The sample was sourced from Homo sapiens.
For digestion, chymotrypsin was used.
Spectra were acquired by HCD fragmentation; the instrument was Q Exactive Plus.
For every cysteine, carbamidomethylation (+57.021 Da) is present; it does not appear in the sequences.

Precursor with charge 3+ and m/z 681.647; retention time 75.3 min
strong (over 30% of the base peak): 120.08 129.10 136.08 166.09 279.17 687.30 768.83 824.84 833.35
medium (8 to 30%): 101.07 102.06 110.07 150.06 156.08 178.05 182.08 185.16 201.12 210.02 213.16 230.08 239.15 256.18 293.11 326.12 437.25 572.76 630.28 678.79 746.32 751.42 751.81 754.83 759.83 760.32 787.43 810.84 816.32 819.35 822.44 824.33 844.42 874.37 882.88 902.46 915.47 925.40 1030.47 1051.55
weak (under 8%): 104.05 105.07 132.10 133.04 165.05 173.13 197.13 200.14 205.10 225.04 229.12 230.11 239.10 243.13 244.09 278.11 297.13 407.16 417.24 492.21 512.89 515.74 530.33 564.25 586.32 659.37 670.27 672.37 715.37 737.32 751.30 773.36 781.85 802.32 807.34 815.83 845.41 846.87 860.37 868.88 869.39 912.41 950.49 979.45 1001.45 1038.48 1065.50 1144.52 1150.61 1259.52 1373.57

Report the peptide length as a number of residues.
Its length is 17 residues.

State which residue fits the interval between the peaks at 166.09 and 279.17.
With a residue mass of 113.08, leucine or isoleucine (L/I) matches the gap of 113.08.

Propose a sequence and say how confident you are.
VRSKDEEADNDNYEVLF
Match probability: 0.99

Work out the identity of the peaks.
imm E 102.06; b2-NH3++ 120.08; imm Y 136.08; y1 166.09; internal VL-CO 185.16; internal EV-CO 201.12; internal VL 213.16; internal EV 229.12; internal DN 230.08; b2-NH3 239.15; b2 256.18; internal NY 278.11; y2 279.17; internal YE 293.11; internal NYE 407.16; b9++ 515.74; b10-NH3++ 564.25; b10++ 572.76; b5 586.32; b11++ 630.28; b12-NH3++ 678.79; b12++ 687.30; b6 715.37; b13-H2O++ 759.83; b13-NH3++ 760.32; b13++ 768.83; b14-NH3++ 824.84; b14++ 833.35; b7 844.42; b15-NH3++ 874.37; b15++ 882.88; b9 1030.47; b10 1144.52

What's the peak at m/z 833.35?
m/z: 833.35 | Ion: b14++ | Description: the first 14 residues (VRSKDEEADNDNYE), charge 2+

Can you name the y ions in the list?
y1 and y2.

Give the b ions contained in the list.
b2, b5, b6, b7, b9, b10, b11, b12, b13, b14 and b15.

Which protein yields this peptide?
Prolyl endopeptidase-like (PREPL, Q4J6C6), residues 130 to 146.